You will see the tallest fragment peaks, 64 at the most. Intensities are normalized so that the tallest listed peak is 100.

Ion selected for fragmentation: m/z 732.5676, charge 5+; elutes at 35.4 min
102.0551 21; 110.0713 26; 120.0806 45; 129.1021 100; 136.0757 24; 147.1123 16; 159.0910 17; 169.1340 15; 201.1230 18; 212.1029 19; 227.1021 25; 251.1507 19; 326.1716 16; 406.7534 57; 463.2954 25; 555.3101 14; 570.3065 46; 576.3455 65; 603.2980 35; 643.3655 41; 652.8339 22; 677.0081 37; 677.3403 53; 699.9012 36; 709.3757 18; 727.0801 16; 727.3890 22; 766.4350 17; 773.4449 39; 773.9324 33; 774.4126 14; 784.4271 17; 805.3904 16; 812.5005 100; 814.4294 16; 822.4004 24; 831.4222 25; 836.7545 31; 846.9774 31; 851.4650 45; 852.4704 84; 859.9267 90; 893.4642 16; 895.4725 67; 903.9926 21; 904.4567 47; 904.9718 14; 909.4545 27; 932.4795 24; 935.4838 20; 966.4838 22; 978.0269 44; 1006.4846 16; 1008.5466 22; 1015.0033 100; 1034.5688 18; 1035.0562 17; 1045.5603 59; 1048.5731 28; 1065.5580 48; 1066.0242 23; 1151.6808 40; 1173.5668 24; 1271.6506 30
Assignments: [(147.1123, "y1 +K"), (603.2980, "y10^2"), (652.8339, "y11^2 +V"), (709.3757, "y12^2 +L"), (831.4222, "y14^2 +DE"), (859.9267, "y15^2 +G"), (909.4545, "y16^2 +V"), (966.4838, "y17^2 +N"), (1015.0033, "y18^2 +P"), (677.0081, "y18^3"), (1173.5668, "y21^2 +SET"), (570.3065, "b6"), (766.4350, "b8 +PV"), (895.4725, "b9 +E"), (1008.5466, "b10 +I"), (555.3101, "b11^2 +T"), (129.1021, "y1-H2O"), (822.4004, "y14-H2O^2"), (1006.4846, "y18-NH3^2"), (212.1029, "int GPG"), (326.1716, "int PVE"), (102.0551, "E immonium"), (120.0806, "F immonium"), (677.3403, "y18^3+i")]
Candidates, best first: {"KVGPGMPVEITGFSETPNVGDELVEMENERAAKK": "90%"}
Monoisotopic mass: 3657.8018 Da | Matched intensity: 41% | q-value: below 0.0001 | Order not shown by the fragments: K1-M6, P7-V8, G12-F13, S14-T16, D21-E22, E25-K33
Probably mixed in: KIFEDLEGLPEIPEKVALR [z=3] - y7 812.5005, b9 1045.5603, y10 1151.6808, b11 1271.6506

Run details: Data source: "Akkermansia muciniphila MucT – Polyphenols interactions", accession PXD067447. The sample under study is from Akkermansia muciniphila ATCC BAA-835. Recorded for this sample: strain: MucT (ATCC BAA-835); material: cells; medium: basal medium; treatment: vehicle control; time: 21 h. Cleaved with trypsin. The instrument in this experiment was Orbitrap Exploris 480; ions were fragmented by HCD.